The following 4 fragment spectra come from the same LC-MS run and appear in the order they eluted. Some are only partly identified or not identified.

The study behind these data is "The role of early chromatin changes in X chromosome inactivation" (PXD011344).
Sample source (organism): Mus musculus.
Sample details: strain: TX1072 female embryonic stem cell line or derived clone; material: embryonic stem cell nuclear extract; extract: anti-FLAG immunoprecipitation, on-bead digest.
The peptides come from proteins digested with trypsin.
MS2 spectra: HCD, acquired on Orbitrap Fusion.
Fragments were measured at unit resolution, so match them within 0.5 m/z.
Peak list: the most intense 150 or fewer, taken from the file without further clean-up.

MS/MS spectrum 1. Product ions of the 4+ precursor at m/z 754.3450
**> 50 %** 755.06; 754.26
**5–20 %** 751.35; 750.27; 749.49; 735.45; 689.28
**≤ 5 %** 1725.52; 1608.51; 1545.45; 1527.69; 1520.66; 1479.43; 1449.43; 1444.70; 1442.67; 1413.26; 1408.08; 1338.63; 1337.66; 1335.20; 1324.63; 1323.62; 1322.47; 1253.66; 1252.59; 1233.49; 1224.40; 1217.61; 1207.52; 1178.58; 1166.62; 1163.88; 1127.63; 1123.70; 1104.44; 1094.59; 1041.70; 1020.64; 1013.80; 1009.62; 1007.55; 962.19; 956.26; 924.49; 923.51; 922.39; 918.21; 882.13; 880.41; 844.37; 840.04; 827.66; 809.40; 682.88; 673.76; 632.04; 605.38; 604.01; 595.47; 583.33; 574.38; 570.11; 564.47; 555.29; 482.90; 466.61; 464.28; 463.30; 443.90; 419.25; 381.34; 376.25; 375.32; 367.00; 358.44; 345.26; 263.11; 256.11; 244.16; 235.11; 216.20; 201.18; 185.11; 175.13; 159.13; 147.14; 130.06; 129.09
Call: DFLSAHKIVDHTEASEEGDNEPKECGR picked at isotope +1 - near certain
Molecular formula: C125H193N37O48S | Monoisotopic mass: 3012.3519 Da | Intensity explained: 11% | Cleavages seen: 12 of 26 | Protein: Protein Shroom4 (Shroom4, Q1W617) | Neutral mass: 3013.351 Da (M+1 peak) | Order not fixed by the main ion series: D1-F2, H6-T12, A14-E16, G18-D19, N20-E21, P22-K23, E24-G26
Identified fragments: 175.13 y1, 235.11 a2, 263.11 b2, 345.26 y6²⁺, 376.25 b3, 463.30 b4, 464.28 y4, 574.38 y5-H2O, 682.88 b12²⁺, 689.28 y6, 827.66 y22³⁺, 880.41 y24³⁺, 882.13 b16-H2O²⁺, 1041.70 b19²⁺, 1104.44 y10, 1233.49 y11, 1520.66 y14

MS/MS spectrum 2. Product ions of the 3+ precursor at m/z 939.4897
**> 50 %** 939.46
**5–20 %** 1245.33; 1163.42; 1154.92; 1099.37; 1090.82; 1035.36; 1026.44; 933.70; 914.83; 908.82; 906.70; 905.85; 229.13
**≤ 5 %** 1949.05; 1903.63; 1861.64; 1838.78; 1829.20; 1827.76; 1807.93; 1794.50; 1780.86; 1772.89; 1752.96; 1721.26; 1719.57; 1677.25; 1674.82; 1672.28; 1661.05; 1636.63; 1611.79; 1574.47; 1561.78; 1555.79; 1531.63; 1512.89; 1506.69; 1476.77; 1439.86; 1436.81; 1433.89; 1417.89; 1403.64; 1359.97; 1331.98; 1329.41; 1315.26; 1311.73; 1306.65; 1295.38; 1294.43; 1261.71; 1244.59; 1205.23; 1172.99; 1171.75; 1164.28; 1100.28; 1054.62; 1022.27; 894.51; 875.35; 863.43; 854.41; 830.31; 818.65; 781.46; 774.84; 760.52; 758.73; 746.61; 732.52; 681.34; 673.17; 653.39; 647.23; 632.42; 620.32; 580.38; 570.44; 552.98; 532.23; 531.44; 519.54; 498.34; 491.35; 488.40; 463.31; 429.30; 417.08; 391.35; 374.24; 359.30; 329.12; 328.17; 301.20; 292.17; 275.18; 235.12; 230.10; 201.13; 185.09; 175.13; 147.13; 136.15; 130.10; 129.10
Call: VEVYQQQIEMEKLN[Deamidated]HQGELMLKK - toss-up; or VEVYQQQIEMEKLNHQGELMLKK picked at isotope +1 - long shot; or VEVYQQQIEMEKLNHQ[Deamidated]GELMLKK - long shot
Either deamidation, or the instrument picked a heavier isotope.
Protein: Microtubule-actin cross-linking factor 1, isoforms 6/7 (Macf1, Q69ZZ9) | Neutral mass: 2815.447 Da
Identified fragments (top candidate): 129.10 y1-H2O, 136.15 Imm-Y, 147.13 y1, 201.13 a2, 229.13 b2, 275.18 y2, 328.17 b3, 374.24 b6²⁺, 463.31 a4, 491.35 b4, 519.54 y4, 632.42 y5, 818.65 y7, 875.35 b7, 906.70 y22³⁺, 914.83 y15²⁺, 933.70 parent-H2O³⁺, 1035.36 y17²⁺, 1090.82 y18-H2O²⁺, 1099.37 y18²⁺, 1163.42 y19²⁺, 1245.33 y20²⁺, 1311.73 y11, 1439.86 y12

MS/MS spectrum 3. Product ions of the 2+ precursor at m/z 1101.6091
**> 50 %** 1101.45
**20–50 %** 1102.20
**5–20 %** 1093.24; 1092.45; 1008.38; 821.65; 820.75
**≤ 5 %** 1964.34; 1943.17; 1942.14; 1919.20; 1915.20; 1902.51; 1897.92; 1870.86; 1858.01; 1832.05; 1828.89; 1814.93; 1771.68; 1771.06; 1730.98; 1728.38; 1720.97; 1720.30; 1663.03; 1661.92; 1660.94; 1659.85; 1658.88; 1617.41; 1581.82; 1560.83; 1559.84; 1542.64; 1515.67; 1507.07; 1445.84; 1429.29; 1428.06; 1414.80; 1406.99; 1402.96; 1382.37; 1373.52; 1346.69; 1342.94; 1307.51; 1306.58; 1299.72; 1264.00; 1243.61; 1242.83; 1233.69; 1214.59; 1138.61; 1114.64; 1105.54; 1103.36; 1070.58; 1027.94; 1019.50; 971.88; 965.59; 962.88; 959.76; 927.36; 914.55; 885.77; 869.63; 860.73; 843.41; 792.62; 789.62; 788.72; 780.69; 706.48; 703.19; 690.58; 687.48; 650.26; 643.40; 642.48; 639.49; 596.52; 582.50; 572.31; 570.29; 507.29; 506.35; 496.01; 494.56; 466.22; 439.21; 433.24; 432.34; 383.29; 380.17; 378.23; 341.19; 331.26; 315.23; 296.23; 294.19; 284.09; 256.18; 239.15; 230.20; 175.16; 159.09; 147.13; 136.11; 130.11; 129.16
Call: WPPTPAPRPSTSLGNPLTALK picked at isotope +1 - very likely
Molecular formula: C101H161N27O28 | Monoisotopic mass: 2200.2004 Da | Intensity explained: 15% | Cleavages seen: 11 of 20 | Protein: SH3KBP1-binding protein 1 (Shkbp1, Q6P7W2) | Neutral mass: 2201.204 Da (M+1 peak) | Order not fixed by the main ion series: P3-T4, P5-A6, P7-S10, S12-G14, P16-L17, A19-L20
Identified fragments: 129.16 y1-H2O, 147.13 y1, 256.18 a2, 284.09 b2, 331.26 y3, 432.34 y4, 507.29 y10²⁺, 642.48 y6, 643.40 y6 13C, 650.26 b6, 780.69 b15²⁺, 860.73 y17²⁺, 959.76 y19²⁺, 1008.38 y20²⁺, 1070.58 b10-NH3, 1092.45 parent-H2O²⁺, 1114.64 y11, 1445.84 b14, 1559.84 b15, 1560.83 b15 13C

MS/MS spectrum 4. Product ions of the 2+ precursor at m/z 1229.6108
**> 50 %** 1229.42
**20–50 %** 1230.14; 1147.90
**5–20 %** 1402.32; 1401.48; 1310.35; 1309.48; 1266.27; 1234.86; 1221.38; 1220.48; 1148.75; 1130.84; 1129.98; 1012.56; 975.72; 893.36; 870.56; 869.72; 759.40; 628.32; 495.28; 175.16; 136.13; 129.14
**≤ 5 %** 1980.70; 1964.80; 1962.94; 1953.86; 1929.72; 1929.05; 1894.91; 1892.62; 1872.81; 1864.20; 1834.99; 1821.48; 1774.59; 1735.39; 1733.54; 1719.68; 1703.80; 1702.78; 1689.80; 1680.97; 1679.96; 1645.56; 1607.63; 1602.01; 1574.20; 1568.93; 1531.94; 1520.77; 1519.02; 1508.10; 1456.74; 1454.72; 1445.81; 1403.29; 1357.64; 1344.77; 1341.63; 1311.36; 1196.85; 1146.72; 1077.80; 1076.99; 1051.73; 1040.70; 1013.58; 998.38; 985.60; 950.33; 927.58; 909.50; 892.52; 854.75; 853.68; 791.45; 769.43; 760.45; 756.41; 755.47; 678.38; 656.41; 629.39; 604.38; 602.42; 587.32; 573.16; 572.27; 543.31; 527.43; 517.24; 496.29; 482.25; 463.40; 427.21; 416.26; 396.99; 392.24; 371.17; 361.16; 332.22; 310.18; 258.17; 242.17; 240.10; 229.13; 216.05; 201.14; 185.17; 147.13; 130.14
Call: REIQEIQDFSGNLGDFIYGQK picked at isotope +1 - near certain
Molecular formula: C109H165N29O36 | Monoisotopic mass: 2456.1972 Da | Intensity explained: 18% | Cleavages seen: 11 of 20 | Protein: Microtubule-actin cross-linking factor 1, isoforms 1/2/3/4 (Macf1, Q9QXZ0) | Neutral mass: 2457.207 Da (M+1 peak) | Order not fixed by the main ion series: R1-Q4, Q7-D8, F9-N12, F16-I17, G19-Q20
Identified fragments: 136.13 Imm-Y, 147.13 y1, 332.22 y3, 371.17 a3, 495.28 y4, 496.29 y4 13C, 527.43 b4, 628.32 a5, 656.41 b5, 755.47 y6, 769.43 b6, 870.56 y7, 909.50 y8-H2O, 927.58 y8, 1012.56 b8, 1013.58 b8 13C, 1040.70 y9, 1220.48 parent-H2O²⁺, 1445.81 y13, 1702.78 b15, 1703.80 b15 13C, 1962.94 b17